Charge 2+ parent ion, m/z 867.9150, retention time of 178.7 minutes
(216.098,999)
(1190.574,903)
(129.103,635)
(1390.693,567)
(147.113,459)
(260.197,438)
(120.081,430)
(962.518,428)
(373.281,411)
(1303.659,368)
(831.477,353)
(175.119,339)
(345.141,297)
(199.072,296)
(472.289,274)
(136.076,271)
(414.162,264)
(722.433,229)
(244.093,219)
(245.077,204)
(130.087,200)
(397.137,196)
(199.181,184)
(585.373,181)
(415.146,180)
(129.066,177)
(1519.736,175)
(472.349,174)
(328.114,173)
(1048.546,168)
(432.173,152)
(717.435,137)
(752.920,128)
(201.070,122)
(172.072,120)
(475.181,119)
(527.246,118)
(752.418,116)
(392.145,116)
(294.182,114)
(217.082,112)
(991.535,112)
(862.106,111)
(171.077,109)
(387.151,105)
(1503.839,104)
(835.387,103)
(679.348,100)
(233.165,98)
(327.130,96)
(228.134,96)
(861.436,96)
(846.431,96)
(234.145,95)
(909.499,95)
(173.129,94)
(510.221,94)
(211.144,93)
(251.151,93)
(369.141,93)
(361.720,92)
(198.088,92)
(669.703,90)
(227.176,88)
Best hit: TNESLC(nem)MNNMVILK [99%]
Molecular formula: C72H123N19O24S3; Calculated mass: 1733.8150 Da; Precursor mass error: +0.2 ppm; Matched intensity: 62%; Cleavages seen: 11 of 13; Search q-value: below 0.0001; From protein: Exportin-1 (emb, Q9TVM2); Protein positions: 156-169; Neutral mass: 1733.815 Da
Assigned peaks: b2 = 216.098, y9 = 1190.574, y1-H2O = 129.103, y11 = 1390.693, y1 = 147.113, y2 = 260.197, y8 = 962.518, y3 = 373.281, y10 = 1303.659, y7 = 831.477, b3 = 345.141, b2-NH3 = 199.072, b4-H2O = 414.162, internal-NE = 244.093, y1-NH3 = 130.087, internal-IL-CO = 199.181, b4-NH3 = 415.146, y12 = 1519.736, y4 = 472.349, b3-NH3 = 328.114, b4 = 432.173, y6 = 717.435, b5-H2O = 527.246, internal-ES = 217.082, b3-H2O = 327.130, b2-H2O = 198.088, internal-IL = 227.176

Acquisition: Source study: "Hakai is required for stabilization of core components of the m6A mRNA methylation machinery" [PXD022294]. Sample: Drosophila melanogaster. Conditions of this sample: strain: S2R+; material: cells; genotype: control knockdown (lacZ dsRNA). The digest was prepared with trypsin. Instrument: Q Exactive Plus (fragmentation by HCD).